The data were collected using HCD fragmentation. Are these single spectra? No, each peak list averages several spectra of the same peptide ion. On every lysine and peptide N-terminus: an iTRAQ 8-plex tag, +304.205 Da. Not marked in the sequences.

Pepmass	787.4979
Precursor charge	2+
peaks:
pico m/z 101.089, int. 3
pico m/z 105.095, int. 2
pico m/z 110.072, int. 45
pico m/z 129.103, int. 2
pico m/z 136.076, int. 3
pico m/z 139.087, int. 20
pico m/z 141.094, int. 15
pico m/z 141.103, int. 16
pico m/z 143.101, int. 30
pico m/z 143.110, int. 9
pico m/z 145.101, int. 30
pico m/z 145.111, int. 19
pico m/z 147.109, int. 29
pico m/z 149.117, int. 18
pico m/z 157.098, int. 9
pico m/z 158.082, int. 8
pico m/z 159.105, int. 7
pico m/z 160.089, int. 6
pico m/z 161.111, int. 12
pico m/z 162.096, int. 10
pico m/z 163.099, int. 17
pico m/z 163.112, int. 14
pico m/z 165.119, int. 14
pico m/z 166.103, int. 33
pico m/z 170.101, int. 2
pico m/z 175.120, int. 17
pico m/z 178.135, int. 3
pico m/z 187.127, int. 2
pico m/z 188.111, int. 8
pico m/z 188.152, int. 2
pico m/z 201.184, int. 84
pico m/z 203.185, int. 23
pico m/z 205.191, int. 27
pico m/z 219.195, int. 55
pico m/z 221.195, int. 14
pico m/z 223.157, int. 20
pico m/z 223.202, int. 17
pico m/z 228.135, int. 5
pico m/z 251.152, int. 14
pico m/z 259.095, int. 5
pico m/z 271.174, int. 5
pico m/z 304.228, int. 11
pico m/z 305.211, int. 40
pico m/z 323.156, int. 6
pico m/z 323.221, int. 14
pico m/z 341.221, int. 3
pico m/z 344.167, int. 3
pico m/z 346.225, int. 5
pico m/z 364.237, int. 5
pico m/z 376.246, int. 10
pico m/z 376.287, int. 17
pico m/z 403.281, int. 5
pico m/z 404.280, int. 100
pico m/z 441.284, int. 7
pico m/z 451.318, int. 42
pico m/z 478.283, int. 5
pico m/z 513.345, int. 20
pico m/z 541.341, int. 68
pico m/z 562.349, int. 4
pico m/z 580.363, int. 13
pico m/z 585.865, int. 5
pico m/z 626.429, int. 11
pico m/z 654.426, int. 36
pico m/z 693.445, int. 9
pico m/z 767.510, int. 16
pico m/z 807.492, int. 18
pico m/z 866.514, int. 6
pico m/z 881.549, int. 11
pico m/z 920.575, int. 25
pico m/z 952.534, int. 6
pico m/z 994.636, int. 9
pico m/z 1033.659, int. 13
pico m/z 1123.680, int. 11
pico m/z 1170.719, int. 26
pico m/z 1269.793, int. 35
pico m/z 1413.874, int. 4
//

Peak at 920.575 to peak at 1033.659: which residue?
The residue mass of leucine or isoleucine (L/I) is 113.084, which matches the gap of 113.084.

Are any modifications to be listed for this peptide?
No modification to report.

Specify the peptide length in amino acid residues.
It has 8 residues.

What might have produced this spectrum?
VHIINLEK (very high, 99%)

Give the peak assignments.
451.318 = y1; 580.363 = y2; 693.445 = y3; 807.492 = y4; 920.575 = y5; 1033.659 = y6; 1170.719 = y7; 585.865 = y7^2+; 404.280 = b1; 541.341 = b2; 654.426 = b3; 767.510 = b4; 881.549 = b5; 441.284 = b5^2+; 994.636 = b6; 1123.680 = b7; 562.349 = b7^2+; 376.287 = a1; 513.345 = a2; 626.429 = a3; 341.221 = internal IIN; 364.237 = internal HII; 478.283 = internal HIIN; 110.072 = imm. H; 305.211 = tag ion

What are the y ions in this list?
y1, y2, y3, y4, y5, y6 and y7.

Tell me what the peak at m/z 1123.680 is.
Peak m/z 1123.680 -> b7: the first 7 residues (VHIINLE), charge 1+.